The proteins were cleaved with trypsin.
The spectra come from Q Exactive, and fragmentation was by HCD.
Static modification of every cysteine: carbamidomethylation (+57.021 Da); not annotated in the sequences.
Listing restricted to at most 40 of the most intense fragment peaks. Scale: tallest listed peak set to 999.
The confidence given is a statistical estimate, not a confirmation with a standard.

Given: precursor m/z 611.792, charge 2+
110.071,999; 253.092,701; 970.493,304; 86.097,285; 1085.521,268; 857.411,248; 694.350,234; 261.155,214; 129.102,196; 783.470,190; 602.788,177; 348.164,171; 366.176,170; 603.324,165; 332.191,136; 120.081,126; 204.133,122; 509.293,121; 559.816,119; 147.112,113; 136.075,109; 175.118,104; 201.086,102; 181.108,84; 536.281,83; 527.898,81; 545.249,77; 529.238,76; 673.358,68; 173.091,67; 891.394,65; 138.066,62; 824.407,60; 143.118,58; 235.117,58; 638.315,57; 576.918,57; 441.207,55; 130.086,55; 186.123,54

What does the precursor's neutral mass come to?
Take the m/z, subtract 1.00728, multiply what remains by 2, and you get 1221.569 Da.

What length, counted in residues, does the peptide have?
12 residues.

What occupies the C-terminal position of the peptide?
K (lysine).

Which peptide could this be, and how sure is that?
HDLYGTGFAGGK (0.99)

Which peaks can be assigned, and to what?
86.097 = imm L/I, 110.071 = imm H, 120.081 = imm F, 129.102 = y1-H2O, 130.086 = y1-NH3, 136.075 = imm Y, 147.112 = y1, 186.123 = y2-H2O, 204.133 = y2, 253.092 = b2, 261.155 = y3, 332.191 = y4, 348.164 = b3-H2O, 366.176 = b3, 529.238 = b4, 536.281 = y6, 602.788 = parent-H2O^2+, 694.350 = y8, 857.411 = y9, 891.394 = b8, 970.493 = y10, 1085.521 = y11

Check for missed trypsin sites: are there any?
No site was missed.

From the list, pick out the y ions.
y1, y2, y3, y4, y6, y8, y9, y10 and y11.

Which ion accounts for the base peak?
The ion observed at m/z 110.071 is imm H. It represents the immonium ion of histidine.